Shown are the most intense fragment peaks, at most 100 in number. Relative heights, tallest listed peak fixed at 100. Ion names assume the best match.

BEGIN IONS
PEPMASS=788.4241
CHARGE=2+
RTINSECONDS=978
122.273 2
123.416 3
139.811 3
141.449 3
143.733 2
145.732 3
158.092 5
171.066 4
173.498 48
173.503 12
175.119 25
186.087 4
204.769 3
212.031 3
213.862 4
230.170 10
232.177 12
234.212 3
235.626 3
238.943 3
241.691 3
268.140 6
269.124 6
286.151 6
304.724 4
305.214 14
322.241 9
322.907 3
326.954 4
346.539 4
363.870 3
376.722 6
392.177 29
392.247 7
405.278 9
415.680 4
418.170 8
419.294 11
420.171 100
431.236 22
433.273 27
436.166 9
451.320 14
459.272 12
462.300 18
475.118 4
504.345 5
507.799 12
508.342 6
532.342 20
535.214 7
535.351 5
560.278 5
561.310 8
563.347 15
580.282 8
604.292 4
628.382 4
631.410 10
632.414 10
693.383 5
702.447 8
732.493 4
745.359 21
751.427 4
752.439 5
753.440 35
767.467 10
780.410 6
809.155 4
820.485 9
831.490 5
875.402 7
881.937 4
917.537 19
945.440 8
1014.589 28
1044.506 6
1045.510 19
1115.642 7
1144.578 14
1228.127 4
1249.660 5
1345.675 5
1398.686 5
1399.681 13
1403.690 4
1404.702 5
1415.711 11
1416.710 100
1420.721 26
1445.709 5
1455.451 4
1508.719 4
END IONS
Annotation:
mz,ion
158.092,y1-17
175.119,y1
286.151,y2-17
305.214,tag ion
405.278,a1
431.236,y4
433.273,b1
504.345,a2
532.342,b2
560.278,y5
631.410,b3
702.447,b4
745.359,y7
831.490,b5
945.440,y9
1044.506,y10
Matches:
* [+304.2071]-QVVAEGQEGAQR (firm)
Mods: a TMTpro tag on the N-terminus
Calculated monoisotopic mass: 1574.8337 Da
Share of listed intensity explained: 19%
Bond coverage: 8 of 11
From protein: Periaxin (Prx, Q63425)
Position in protein: 1066-1077
Protein's organism: Rattus norvegicus

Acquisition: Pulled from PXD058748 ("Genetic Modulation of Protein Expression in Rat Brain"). The origin of the sample is Rattus norvegicus. Experimental condition: material: whole brain. Protease used: trypsin. Fragmentation by HCD; spectra measured on Orbitrap Fusion.